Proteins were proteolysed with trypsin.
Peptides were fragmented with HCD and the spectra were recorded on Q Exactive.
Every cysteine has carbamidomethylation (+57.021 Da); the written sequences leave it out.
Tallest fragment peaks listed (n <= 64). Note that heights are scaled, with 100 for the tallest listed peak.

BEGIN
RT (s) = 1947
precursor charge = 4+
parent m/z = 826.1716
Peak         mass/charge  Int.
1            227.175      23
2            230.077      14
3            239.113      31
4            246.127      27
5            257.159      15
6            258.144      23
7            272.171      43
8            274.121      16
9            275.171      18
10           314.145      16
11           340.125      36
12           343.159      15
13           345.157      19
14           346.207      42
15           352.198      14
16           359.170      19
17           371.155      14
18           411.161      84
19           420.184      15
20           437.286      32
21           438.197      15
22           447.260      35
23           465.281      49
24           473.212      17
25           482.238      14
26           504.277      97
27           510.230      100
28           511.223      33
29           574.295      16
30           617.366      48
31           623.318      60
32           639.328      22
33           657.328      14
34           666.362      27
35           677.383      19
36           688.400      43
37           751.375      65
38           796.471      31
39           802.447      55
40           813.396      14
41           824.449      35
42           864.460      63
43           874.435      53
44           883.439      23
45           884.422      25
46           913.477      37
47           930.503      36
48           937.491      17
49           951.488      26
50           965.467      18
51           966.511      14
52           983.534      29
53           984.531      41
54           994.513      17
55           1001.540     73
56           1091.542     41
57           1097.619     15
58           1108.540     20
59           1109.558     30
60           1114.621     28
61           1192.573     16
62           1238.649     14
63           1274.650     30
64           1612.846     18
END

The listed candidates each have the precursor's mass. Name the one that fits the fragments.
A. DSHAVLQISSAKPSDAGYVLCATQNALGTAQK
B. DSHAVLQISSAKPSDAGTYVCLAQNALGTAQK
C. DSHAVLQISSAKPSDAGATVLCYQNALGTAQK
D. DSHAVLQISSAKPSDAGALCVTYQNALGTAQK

Answer: B
The b and y ion matches total 18 for A, 21 for B, 18 for C and 18 for D.

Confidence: almost certain
Interpreted peaks: 275.171 = y2 | 346.207 = y3 | 447.260 = y4 | 504.277 = y5 | 617.366 = y6 | 688.400 = y7 | 802.447 = y8 | 930.503 = y9 | 1001.540 = y10 | 1114.621 = y11 | 1274.650 = y12 | 813.396 = y24³⁺ | 340.125 = b3 | 411.161 = b4 | 510.230 = b5 | 623.318 = b6 | 751.375 = b7 | 864.460 = b8 | 951.488 = b9 | 1109.558 = b11 | 883.439 = b18²⁺ | 257.159 = y2-H2O | 258.144 = y2-NH3 | 913.477 = y9-NH3 | 983.534 = y10-H2O | 1091.542 = b11-H2O | 874.435 = b18-H2O²⁺ | 482.238 = a5 | 246.127 = internal-CL-CO | 274.121 = internal-CL | 314.145 = internal-AQN | 345.157 = internal-CLA | 371.155 = internal-PSDA